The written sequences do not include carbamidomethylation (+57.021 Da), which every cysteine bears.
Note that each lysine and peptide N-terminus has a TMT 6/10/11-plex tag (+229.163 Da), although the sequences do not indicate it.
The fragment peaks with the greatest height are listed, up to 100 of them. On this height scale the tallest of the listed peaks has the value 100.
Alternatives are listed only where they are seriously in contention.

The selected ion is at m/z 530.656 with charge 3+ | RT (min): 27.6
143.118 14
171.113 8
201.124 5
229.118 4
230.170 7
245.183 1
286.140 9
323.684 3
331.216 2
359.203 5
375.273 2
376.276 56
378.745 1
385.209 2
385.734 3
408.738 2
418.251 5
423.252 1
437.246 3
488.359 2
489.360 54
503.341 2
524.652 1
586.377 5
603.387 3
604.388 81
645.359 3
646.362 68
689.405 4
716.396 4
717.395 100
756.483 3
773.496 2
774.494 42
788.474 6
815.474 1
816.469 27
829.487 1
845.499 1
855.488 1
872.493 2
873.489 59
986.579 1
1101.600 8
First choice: TSIDAVGLN[+0.9840]LK [99%]
Formula: C65[13C]8H126N14[15N]2O22 | Backbone bonds with an ion: 9 of 10 | Protein: Vegetative cell wall protein gp1 (GP1, Q9FPQ6) | Location: 545-555 | Neutral mass: 1588.946 Da
Annotated peaks: 143.118: AV-CO internal, 171.113: AV internal, 201.124: SI internal, 229.118: ID internal, 230.170: intact tag, 245.183: y2++, 286.140: DAV internal, 331.216: b1, 376.276: y1, 385.209: VGLN[+0.9840] internal, 418.251: b2, 489.360: y2, 503.341: a3, 524.652: precursor-H2O+++, 586.377: y3-H2O, 604.388: y3, 646.362: b4, 689.405: a5, 717.395: b5, 774.494: y5, 788.474: a6, 816.469: b6, 845.499: a7, 873.489: b7, 986.579: b8, 1101.600: b9

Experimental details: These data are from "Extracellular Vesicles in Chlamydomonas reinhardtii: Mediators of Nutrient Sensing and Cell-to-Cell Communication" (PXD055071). The sample under study is from Chlamydomonas reinhardtii. Peptides were produced with trypsin as the protease. Instrument: Orbitrap Fusion; fragmentation: HCD.